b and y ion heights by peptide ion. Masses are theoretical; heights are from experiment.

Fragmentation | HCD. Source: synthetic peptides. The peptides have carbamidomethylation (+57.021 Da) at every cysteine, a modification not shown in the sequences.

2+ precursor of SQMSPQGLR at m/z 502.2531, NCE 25
175.119 = 7 = y(1)
216.098 = 82 = b(2)
285.672 = 3 = y(5)++
288.203 = 1 = y(2)
329.188 = 1 = y(6)++
345.224 = 4 = y(3)
347.138 = 12 = b(3)
394.708 = 2 = y(7)++
434.170 = 7 = b(4)
458.737 = 3 = y(8)++
473.283 = 1 = y(4)
570.336 = 47 = y(5)
657.368 = 50 = y(6)
788.408 = 100 = y(7)

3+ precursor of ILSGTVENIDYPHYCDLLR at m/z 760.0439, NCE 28
175.119 = 11 = y(1)
227.175 = 73 = b(2)
288.203 = 3 = y(2)
314.207 = 12 = b(3)
371.229 = 2 = b(4)
401.287 = 14 = y(3)
472.277 = 3 = b(5)
488.737 = 12 = y(7)++
516.314 = 4 = y(4)
537.263 = 17 = y(8)++
571.345 = 2 = b(6)
618.795 = 18 = y(9)++
676.309 = 18 = y(10)++
700.388 = 1 = b(7)
732.851 = 9 = y(11)++
789.872 = 26 = y(12)++
814.430 = 2 = b(8)
839.408 = 12 = y(6)
854.393 = 42 = y(13)++
903.928 = 26 = y(14)++
954.451 = 11 = y(15)++
976.467 = 7 = y(7)
982.962 = 23 = y(16)++
1026.478 = 100 = y(17)++
1073.520 = 50 = y(8)
1083.020 = 12 = y(18)++
1236.583 = 16 = y(9)
1351.610 = 17 = y(10)
1464.694 = 4 = y(11)
1578.737 = 3 = y(12)
1707.780 = 2 = y(13)

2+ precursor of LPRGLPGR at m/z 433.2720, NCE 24
175.119 = 71 = y(1)
211.144 = 5 = b(2)
232.140 = 10 = y(2)
317.705 = 4 = b(6)++
328.204 = 43 = y(6)++
329.193 = 20 = y(3)
367.245 = 17 = b(3)
376.730 = 29 = y(7)++
424.267 = 100 = b(4)
442.277 = 5 = y(4)
499.299 = 51 = y(5)
537.351 = 38 = b(5)
691.425 = 51 = b(7)